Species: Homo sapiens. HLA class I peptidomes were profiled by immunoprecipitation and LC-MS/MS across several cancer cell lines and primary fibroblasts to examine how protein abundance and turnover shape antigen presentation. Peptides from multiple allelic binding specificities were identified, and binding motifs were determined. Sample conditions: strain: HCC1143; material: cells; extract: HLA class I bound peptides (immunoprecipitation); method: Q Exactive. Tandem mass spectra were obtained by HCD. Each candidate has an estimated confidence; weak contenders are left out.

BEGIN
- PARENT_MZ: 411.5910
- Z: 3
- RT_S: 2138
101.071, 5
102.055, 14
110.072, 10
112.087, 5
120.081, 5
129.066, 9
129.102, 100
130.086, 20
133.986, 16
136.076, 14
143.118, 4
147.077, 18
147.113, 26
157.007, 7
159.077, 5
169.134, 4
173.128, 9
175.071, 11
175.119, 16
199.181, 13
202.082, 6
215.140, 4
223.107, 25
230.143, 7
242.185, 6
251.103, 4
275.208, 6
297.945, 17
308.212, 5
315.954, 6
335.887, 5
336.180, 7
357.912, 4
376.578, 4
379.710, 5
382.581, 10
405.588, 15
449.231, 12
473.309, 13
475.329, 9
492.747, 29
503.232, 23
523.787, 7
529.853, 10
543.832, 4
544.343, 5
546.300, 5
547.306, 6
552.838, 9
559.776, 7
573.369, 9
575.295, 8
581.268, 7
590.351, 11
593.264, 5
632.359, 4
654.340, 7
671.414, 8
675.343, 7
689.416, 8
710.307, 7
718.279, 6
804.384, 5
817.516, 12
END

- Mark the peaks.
  129.10 [y1-H2O+] | 130.09 [y1-NH3+] | 147.08 [a2+] | 147.11 [y1+] | 175.07 [b2+] | 275.21 [y2+] | 382.58 [y10+++] | 405.59 [p-H2O+++] | 473.31 [y8++] | 475.33 [y4+] | 529.85 [y9++] | 543.83 [b10++] | 544.34 [b5+] | 573.37 [y10++] | 590.35 [y5+] | 671.41 [y6-H2O+] | 689.42 [y6+] | 817.52 [y7+]

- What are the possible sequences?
  1. SSLKKVDSLKK (99%)